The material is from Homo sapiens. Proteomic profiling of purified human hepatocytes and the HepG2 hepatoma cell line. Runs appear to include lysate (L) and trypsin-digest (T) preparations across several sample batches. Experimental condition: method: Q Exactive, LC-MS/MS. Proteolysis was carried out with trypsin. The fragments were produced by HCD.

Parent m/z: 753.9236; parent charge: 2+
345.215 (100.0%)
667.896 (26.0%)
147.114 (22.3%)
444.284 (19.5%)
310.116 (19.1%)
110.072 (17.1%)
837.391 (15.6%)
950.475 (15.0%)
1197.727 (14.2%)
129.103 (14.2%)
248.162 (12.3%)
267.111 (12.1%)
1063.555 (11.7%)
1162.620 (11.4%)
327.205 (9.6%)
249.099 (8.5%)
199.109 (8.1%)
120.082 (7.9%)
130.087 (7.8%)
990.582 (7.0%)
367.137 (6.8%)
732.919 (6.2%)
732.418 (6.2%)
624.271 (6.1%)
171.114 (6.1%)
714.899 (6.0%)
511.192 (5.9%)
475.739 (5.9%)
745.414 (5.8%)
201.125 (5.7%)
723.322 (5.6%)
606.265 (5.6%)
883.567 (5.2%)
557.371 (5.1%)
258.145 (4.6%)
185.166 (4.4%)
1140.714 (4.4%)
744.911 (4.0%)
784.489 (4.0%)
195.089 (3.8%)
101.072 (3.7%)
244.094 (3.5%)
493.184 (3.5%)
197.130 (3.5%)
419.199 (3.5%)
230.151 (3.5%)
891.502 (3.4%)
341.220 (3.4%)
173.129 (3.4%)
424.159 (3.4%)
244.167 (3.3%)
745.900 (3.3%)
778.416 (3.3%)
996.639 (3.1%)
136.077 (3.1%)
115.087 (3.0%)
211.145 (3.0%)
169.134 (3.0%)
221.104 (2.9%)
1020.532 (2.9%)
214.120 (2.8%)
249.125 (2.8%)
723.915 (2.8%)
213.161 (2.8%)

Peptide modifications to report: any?
Yes, the peptide bears carbamylation on the N-terminus.

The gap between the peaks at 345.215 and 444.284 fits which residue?
The gap is 99.069, which matches valine (V), residue mass 99.068.

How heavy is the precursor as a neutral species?
Take the m/z, subtract 1.00728, multiply what remains by 2, and you get 1505.833 Da.

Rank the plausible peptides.
[+43.0058]-EHGGSIVNIIVPTK (secure, 99%)

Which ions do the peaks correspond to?
immonium H at 110.072, y(1)-H2O at 129.103, y(1)-NH3 at 130.087, y(1) at 147.114, int VP-CO at 169.134, int PT-CO at 171.114, int SI-CO at 173.129, int IV-CO at 185.166, int HG at 195.089, int VP at 197.130, int PT at 199.109, int SI at 201.125, int IV at 213.161, int VN at 214.120, y(2)-H2O at 230.151, y(2) at 248.162, int GSI at 258.145, b(2) at 310.116, y(3)-H2O at 327.205, int NII at 341.220, y(3) at 345.215, b(3) at 367.137, b(8)++ at 419.199, b(4) at 424.159, y(4) at 444.284, b(9)++ at 475.739, b(5)-H2O at 493.184, b(5) at 511.192, y(5) at 557.371, b(6)-H2O at 606.265, b(6) at 624.271, y(13)++ at 667.896, precursor-H2O++ at 744.911, precursor-NH3++ at 745.414, y(7) at 784.489, b(8) at 837.391, y(8) at 883.567, b(9) at 950.475, b(10) at 1063.555, y(11) at 1140.714, b(11) at 1162.620, y(12) at 1197.727

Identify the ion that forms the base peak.
Peak at m/z 345.215, assigned y(3): the last 3 residues (PTK), charge 1+.